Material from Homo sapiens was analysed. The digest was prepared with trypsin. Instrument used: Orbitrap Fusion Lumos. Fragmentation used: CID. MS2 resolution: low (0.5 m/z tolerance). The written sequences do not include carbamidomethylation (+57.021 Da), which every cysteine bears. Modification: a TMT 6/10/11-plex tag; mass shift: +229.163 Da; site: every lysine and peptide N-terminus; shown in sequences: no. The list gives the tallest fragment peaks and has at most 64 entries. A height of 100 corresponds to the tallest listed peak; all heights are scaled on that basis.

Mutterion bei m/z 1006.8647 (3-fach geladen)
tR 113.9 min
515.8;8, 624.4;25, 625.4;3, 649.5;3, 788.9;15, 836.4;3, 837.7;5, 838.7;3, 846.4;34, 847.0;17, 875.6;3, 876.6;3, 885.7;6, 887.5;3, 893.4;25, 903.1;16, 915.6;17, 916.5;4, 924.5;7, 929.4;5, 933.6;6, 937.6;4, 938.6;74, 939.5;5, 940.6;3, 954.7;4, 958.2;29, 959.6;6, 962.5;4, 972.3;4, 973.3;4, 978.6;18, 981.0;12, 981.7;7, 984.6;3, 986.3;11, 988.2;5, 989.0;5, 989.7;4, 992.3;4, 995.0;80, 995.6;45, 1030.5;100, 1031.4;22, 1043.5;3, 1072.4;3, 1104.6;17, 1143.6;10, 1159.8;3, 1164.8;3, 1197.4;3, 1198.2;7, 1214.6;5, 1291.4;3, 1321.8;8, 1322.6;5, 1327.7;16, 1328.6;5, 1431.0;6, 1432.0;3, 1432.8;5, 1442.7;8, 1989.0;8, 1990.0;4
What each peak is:
y10(2+): 515.8
y6: 624.4
y6 M+1: 625.4
b5: 649.5
b11(2+): 788.9
y8: 836.4
b12(2+): 846.4
b7: 876.6
b13(2+): 903.1
y9: 933.6
b14(2+): 938.6
y16(2+): 958.2
b15-H2O(2+): 986.3
b8: 989.7
b15(2+): 995.0
y10: 1030.5
y10 M+1: 1031.4
b16(2+): 1043.5
b9: 1104.6
y11: 1143.6
b19(2+): 1198.2
y12: 1214.6
y13: 1327.7
y13 M+1: 1328.6
y14: 1442.7
b15: 1989.0
b15 M+1: 1990.0
Shortlist:
1) SSSTGNLLDKDDLAIPPPDYGAASR (99%)
Intensity explained: 66%; Bonds covered: 12 of 24; Protein match: BAR/IMD domain-containing adapter protein 2 (BAIAP2, Q9UQB8); Position in protein: 452-476; Protein's organism: Homo sapiens; Order taken from the database: S1-G5, N6-L7, K10-D11, P18-D19, Y20-R25